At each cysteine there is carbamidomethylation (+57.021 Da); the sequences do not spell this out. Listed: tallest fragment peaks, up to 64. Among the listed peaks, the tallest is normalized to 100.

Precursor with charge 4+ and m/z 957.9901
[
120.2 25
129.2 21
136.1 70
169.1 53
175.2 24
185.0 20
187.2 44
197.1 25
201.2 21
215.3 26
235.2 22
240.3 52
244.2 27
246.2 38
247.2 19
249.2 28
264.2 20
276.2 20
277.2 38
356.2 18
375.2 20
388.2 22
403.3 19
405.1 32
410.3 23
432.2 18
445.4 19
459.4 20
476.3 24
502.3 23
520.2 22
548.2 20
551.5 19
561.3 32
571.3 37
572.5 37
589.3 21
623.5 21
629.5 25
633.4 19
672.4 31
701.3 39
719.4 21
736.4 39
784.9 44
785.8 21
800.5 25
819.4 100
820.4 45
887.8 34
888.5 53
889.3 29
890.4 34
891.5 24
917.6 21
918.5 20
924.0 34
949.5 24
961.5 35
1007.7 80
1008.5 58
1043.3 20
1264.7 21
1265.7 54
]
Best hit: QYIAIM[Oxidation]PGDYQGTVYVPAAPGSLTLYGTGEKPIDVK, probability 0.90
Elemental formula: C175H270N40O54S; Error: -0.5 ppm; Bonds covered: 9 of 35
Identified fragments: 129.2 = y1-H2O, 136.1 = immonium Y, 246.2 = y2, 264.2 = a2, 388.2 = b3-NH3, 405.1 = b3, 476.3 = b4, 571.3 = y5, 589.3 = b5, 672.4 = y20^3+, 736.4 = b6, 890.4 = b8, 891.5 = b8 isotope, 924.0 = y18^2+, 1007.7 = y20^2+

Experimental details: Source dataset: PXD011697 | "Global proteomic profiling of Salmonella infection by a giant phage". The sample was taken from Salmonella phage SPN3US. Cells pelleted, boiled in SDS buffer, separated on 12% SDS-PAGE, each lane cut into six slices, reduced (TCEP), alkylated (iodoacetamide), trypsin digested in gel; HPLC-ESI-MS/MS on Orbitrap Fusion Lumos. Conditions of this sample: material: cells; medium: M9CA medium with glucose. The protease here was trypsin. What were the spectra measured on? Orbitrap Fusion Lumos. Expect fragment mass errors of up to 0.5 m/z.